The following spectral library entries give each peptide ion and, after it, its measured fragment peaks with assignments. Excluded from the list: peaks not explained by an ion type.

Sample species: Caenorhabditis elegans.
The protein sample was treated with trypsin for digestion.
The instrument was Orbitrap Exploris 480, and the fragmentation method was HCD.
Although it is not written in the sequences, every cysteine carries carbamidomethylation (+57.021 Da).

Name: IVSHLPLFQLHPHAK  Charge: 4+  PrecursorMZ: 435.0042
120.080 999 imm(F)
129.102 248 y1-H2O+
130.085 99 y1-NH3+
147.112 122 y1+
185.164 236 a2+
200.139 131 y2-H2O+
201.122 108 y2-NH3+
218.149 79 y2+
306.157 119 internal-PHA
324.165 232 internal-VSH
338.183 220 y3-NH3+
355.210 92 y3+
396.562 68 y10+++
409.253 118 a4+
419.241 71 b4-H2O+
437.249 192 b4+
452.260 372 y4+
479.939 79 y12+++
480.271 101 y12+++ isotope
486.270 149 internal-PLFQ
489.273 140 y8++
508.954 105 y13+++
537.299 58 y9-NH3++
541.974 50 y14+++
542.311 70 y14+++ isotope
542.647 81 y14+++ 2nd isotope
545.810 62 y9++
550.335 50 b5+
589.318 124 y5+
594.337 435 y10++
650.877 122 y11++
702.404 79 y6+
736.417 102 internal-PLFQLH
813.439 98 y7-NH3+
830.471 58 y7+
977.527 148 y8+
1090.624 70 y9+
1187.649 48 y10+
Confidence in the match: near certain